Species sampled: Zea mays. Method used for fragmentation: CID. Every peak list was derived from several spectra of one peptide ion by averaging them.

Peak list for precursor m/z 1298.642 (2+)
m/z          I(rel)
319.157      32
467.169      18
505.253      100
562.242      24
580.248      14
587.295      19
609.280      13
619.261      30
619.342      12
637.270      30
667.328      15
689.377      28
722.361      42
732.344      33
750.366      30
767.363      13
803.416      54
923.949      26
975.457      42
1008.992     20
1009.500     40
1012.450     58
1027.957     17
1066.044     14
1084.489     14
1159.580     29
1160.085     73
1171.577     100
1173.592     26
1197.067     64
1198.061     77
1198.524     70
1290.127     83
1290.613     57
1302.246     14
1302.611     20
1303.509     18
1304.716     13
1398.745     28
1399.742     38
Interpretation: YDSTLGIFDADVKPVGDNAISVDGK - 99%
Modified residues: none | Elemental formula: C114H178N28O41 | Intensity explained: 81% | Backbone bonds with an ion: 14 of 24 | Protein's organism: Zea mays | Residues whose order the peaks leave open: Y1-D2, S3-T4, F8-D9, A10-D11, V12-K13, P14-V15, G16-D17, A19-I20, S21-V22, G24-K25
Ions assigned:
y12	1171.577
y5	505.253
p-NH3++	1290.127
y23++ iso1	1160.085
b11	1198.524
b23++	1197.067
b9	1012.450
p-NH3++ iso1	1290.613
y8	803.416
a7	722.361
y10	975.457
y20++ iso1	1009.500
y14 iso1	1399.742
b7-H2O	732.344
y3	319.157
b6-H2O	619.261
b6	637.270
b7	750.366
y23++	1159.580
y7	689.377
y14	1398.745
y18++	923.949
b5-H2O	562.242
y20++	1008.992
b4	467.169
b5	580.248
a6	609.280